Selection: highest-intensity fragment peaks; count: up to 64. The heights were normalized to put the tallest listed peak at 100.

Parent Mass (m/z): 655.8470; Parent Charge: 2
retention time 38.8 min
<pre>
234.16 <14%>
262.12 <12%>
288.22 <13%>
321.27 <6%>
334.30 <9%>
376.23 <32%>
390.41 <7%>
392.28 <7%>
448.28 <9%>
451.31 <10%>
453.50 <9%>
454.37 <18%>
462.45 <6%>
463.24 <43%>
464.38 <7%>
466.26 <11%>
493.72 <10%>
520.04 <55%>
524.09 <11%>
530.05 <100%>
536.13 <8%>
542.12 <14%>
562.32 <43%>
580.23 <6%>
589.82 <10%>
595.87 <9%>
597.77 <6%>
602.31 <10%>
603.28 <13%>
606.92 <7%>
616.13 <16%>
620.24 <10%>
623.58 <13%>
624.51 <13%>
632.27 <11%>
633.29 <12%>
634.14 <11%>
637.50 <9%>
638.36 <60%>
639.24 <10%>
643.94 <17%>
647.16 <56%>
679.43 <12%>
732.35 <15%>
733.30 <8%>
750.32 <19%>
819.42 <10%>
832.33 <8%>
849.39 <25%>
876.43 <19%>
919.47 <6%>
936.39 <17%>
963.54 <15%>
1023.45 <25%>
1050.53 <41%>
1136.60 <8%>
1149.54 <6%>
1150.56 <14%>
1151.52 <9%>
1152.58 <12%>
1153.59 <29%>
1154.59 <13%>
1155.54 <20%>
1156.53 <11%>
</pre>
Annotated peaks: 288.22 -> y2 +LR; 632.27 -> y5 +TNE; 832.33 -> y7 +AE; 919.47 -> y8 +S; 392.28 -> b1 +(+304.21)-S; 679.43 -> b4 +SAE; 1023.45 -> b7 +TNE; 1136.60 -> b8 +L; 876.43 -> b6-H2O; 451.31 -> a2; 647.16 -> prec-H2O^2
Candidate sequences:
  (+304.21)-SSAETNELR: 90%
Calculated mass: 1309.6798 Da
Matched intensity: 16%
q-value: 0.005
From protein: NEDD4-binding protein 1 (N4BP1, O75113)
Neutral mass: 1309.679 Da

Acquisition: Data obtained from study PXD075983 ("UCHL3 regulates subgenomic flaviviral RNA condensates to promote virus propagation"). The material is from Homo sapiens. Recorded for this sample: strain: HEK293; material: streptavidin pulldown of cell lysate; extract: biotinylated proteins (BASU proximity labelling, streptavidin enrichment); mixed conditions: ZIKV sfRNA-BoxB or control RNA motif, Zika virus or mock infection. Digestion: trypsin. MS2 spectra: CID, acquired on Q Exactive HF. Fragment tolerance: 0.5 m/z.